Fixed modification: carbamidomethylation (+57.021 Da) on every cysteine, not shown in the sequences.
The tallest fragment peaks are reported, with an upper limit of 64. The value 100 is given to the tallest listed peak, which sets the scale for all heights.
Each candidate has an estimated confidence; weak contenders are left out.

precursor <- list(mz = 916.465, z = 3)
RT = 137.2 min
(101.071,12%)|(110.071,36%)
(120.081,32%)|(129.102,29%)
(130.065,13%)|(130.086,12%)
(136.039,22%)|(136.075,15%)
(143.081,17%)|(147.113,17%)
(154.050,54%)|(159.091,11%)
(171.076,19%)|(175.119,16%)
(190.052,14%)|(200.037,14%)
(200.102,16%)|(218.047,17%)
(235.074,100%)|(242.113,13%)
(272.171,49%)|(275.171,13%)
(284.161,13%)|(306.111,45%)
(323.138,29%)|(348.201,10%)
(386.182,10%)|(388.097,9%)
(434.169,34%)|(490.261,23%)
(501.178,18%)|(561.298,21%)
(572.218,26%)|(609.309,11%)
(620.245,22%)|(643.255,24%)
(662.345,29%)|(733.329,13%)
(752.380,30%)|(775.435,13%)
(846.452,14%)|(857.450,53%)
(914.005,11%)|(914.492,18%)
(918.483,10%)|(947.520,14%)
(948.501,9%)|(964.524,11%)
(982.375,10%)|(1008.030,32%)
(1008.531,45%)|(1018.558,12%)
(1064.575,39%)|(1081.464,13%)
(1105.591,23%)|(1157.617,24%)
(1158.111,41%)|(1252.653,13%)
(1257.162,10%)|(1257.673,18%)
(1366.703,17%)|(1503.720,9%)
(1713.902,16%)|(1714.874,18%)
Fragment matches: b2 = 235.074, y18(2+) = 857.450, b3 = 306.111, y21(2+) M+1 = 1008.531, y23(2+) M+1 = 1158.111, y22(2+) = 1064.575, imm H = 110.071, b4 = 434.169, imm F = 120.081, y21(2+) = 1008.030, y16(2+) = 752.380, y8 = 662.345, y1-18 = 129.102, y23(2+) = 1157.617, y13 = 1105.591, y6 = 490.261, b5 = 620.245, y7 = 561.298, b2-64 = 171.076, y25(2+) M+1 = 1257.673, y1 = 147.113, y15 = 1366.703, AQ internal = 200.102, y18 = 1713.902, y11 = 947.520, b3-64 = 242.113, y9 = 775.435, y14 = 1252.653, y3 = 275.171, b6 = 733.329, y12 = 1018.558, imm Q = 101.071, y1-17 = 130.086, y19(2+) = 914.005, imm W = 159.091, y20(2+) = 964.524, AQW internal = 386.182, y25(2+) = 1257.162, PIH internal = 348.201
Likeliest peptide: SM[+15.9949]AQWLSTLPIHNFSATALTAGGTGAK [confident, 99%]
Modified residues: oxidation on M2; Elemental formula: C121H191N33O38S; Monoisotopic mass: 2746.3749 Da; Protein match: Pseudouridylate synthase 1 homolog (PUS1, Q9Y606); Neutral mass: 2746.373 Da; Residues the ladder does not order: S1-M2, P10-I11, T17-A18, G22-T24, G25-A26

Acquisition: Sampled organism(s): Homo sapiens. Experimental condition: strain: primary erythroid progenitor (CFU-E) cells; material: whole cell lysate; clinical group: healthy donor; treatment: unstimulated, growth factor deprived; method: label-free LC-MS/MS, Q Exactive. Proteins were cut into peptides with trypsin. The method of fragmentation was HCD.